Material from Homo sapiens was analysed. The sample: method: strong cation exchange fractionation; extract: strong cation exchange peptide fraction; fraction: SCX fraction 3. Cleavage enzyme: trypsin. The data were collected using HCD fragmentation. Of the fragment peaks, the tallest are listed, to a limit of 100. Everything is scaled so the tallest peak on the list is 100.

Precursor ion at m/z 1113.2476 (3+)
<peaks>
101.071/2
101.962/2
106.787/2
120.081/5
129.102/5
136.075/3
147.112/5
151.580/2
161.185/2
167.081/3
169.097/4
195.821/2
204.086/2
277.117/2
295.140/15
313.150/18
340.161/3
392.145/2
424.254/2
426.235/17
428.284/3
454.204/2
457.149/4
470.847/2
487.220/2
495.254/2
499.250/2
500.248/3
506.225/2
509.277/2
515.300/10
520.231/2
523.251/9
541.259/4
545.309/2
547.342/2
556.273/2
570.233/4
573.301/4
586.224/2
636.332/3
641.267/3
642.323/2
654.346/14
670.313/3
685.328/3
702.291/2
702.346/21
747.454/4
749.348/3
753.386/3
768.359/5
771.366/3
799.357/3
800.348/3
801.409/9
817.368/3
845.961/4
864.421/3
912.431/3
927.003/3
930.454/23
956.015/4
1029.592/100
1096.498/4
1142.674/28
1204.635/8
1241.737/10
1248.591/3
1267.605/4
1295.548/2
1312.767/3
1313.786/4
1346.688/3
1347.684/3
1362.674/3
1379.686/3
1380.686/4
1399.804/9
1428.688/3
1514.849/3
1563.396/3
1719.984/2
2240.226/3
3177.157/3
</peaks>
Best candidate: DLPSQLFEPSSNLGPNQNSAVIPANSLSSLIK
P(correct): 90%
Modified residues: none | Calculated monoisotopic mass: 3336.7201 Da | Explained intensity: 71% | Bonds covered: 14 of 31 | Protein: Sal-like protein 1 (SALL1, Q9NSC2) | Protein's organism: Homo sapiens
Fragment ions:
| m/z | ion |
|---|---|
| 101.071 | imm(Q) |
| 120.081 | imm(F) |
| 129.102 | y(1)-18 |
| 147.112 | y(1) |
| 169.097 | PA internal |
| 277.117 | FE internal |
| 295.140 | PSQ-18 internal |
| 313.150 | PSQ internal |
| 340.161 | PNQ internal |
| 426.235 | LPSQ internal |
| 454.204 | PNQN internal |
| 499.250 | PSSNL internal |
| 515.300 | y(10)^2 |
| 523.251 | b(5)-18 |
| 541.259 | b(5) |
| 547.342 | y(5) |
| 556.273 | PSSNLG internal |
| 573.301 | PSQLF internal |
| 636.332 | b(6)-18 |
| 654.346 | b(6) |
| 702.346 | PSQLFE internal |
| 747.454 | y(7) |
| 801.409 | b(7) |
| 912.431 | b(8)-18 |
| 927.003 | y(18)^2 |
| 930.454 | b(8) |
| 1029.592 | y(10) |
| 1142.674 | y(11) |
| 1204.635 | y(24)^2 |
| 1241.737 | y(12) |
| 1312.767 | y(13) |
| 1399.804 | y(14) |
| 1428.688 | b(13) |